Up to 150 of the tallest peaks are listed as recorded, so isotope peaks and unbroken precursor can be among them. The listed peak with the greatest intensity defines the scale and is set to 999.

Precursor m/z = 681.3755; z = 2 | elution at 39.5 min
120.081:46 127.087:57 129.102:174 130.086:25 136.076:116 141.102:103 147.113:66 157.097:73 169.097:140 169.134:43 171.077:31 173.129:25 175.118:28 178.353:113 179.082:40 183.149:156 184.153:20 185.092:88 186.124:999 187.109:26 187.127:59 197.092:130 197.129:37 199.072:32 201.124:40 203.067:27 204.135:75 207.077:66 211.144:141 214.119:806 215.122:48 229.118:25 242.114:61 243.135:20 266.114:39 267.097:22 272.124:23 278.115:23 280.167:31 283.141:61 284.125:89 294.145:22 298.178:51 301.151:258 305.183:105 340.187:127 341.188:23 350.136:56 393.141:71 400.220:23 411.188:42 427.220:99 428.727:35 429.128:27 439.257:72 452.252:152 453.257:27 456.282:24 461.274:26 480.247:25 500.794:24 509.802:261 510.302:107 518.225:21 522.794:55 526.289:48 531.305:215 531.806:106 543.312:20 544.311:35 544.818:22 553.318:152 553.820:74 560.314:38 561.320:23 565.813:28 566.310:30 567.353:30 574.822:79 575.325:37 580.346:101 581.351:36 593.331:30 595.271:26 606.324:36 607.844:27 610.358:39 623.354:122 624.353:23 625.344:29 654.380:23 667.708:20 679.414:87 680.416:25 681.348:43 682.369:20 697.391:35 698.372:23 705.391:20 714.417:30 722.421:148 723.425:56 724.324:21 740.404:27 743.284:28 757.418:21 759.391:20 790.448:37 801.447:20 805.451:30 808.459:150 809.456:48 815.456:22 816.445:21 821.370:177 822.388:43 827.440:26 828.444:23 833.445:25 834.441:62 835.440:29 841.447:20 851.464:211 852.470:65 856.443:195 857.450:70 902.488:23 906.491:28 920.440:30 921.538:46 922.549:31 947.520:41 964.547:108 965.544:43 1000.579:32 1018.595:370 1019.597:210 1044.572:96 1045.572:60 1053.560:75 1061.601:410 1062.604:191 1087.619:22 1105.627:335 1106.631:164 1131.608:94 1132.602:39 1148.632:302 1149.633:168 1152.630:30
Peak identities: 120.08 -> imm F, 129.10 -> y1-H2O, 130.09 -> y1-NH3, 147.11 -> y1, 157.10 -> int SP-CO, 183.15 -> int PI-CO, 184.15 -> int PI-CO isotope, 185.09 -> int SP, 186.12 -> a2, 187.11 -> y2-NH3, 187.13 -> a2 isotope, 197.09 -> b2-NH3, 201.12 -> int EV-CO, 204.14 -> y2, 211.14 -> int PI, 214.12 -> b2, 215.12 -> b2 isotope, 229.12 -> int EV, 243.14 -> int IE, 280.17 -> int SPI-H2O, 283.14 -> b3-H2O, 284.13 -> b3-NH3, 298.18 -> int SPI, 301.15 -> b3, 305.18 -> y3, 340.19 -> int PIE, 341.19 -> int PIE isotope, 400.22 -> int EVK(carb), 427.22 -> int SPIE, 439.26 -> int PIEV, 452.25 -> y4, 453.26 -> y4 isotope, 522.79 -> y9-NH3++, 531.31 -> y9++, 531.81 -> y9++ isotope, 565.81 -> y10-H2O++, 566.31 -> y10-NH3++, 574.82 -> y10++, 575.33 -> y10++ isotope, 606.32 -> y5-NH3, 610.36 -> int PIEVK(carb), 623.35 -> y5, 624.35 -> y5 isotope, 705.39 -> y6-NH3, 722.42 -> y6, 723.43 -> y6 isotope, 833.45 -> y7-H2O, 834.44 -> y7-NH3, 835.44 -> y7-NH3 isotope, 851.46 -> y7, 852.47 -> y7 isotope, 947.52 -> y8-NH3, 964.55 -> y8, 965.54 -> y8 isotope, 1044.57 -> y9-NH3, 1045.57 -> y9-NH3 isotope, 1061.60 -> y9, 1062.60 -> y9 isotope, 1131.61 -> y10-NH3, 1132.60 -> y10-NH3 isotope, 1148.63 -> y10, 1149.63 -> y10 isotope
Plausible peptides:
- NVSPIEVK(carb)FTGK (prob. 0.90)
Monoisotopic mass: 1360.7351 Da | Matched intensity: 58% | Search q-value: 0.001 | Measured neutral mass: 1360.736 Da

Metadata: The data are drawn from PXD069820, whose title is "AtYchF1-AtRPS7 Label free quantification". The analysed material came from Arabidopsis thaliana. Sample details: material: whole seedlings; time: 11 days old. Digestion was done with trypsin. The fragmentation method was HCD, and the measurements were made on Orbitrap Fusion Lumos.